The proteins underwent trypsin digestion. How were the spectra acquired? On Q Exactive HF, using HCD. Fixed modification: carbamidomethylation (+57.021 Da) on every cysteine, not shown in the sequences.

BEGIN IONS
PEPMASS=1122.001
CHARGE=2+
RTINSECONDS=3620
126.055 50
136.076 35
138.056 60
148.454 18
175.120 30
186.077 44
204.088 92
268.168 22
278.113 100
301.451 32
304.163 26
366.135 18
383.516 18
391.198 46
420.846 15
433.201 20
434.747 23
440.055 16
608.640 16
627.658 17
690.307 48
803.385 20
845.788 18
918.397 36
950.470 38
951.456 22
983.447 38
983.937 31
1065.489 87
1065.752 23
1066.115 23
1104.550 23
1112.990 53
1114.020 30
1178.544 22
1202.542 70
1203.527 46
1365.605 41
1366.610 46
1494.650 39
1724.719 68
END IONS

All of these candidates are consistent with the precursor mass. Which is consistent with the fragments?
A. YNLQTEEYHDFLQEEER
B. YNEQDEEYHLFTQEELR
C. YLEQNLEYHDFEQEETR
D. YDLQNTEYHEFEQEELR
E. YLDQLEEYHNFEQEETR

A fits best.

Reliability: 99%
Fragment ions: 278.11: b2+, 1065.49: y8+, 1202.54: y9+, 1724.72: y13+, 1112.99: precursor-H2O++, 690.31: y5+, 391.20: b3+, 1366.61: y10+ isotope, 1365.61: y10+, 1494.65: y11+, 983.45: y15++, 950.47: y7+, 918.40: y14-NH3++, 136.08: immonium Y, 175.12: y1+, 304.16: y2+, 803.39: y6+, 433.20: y3+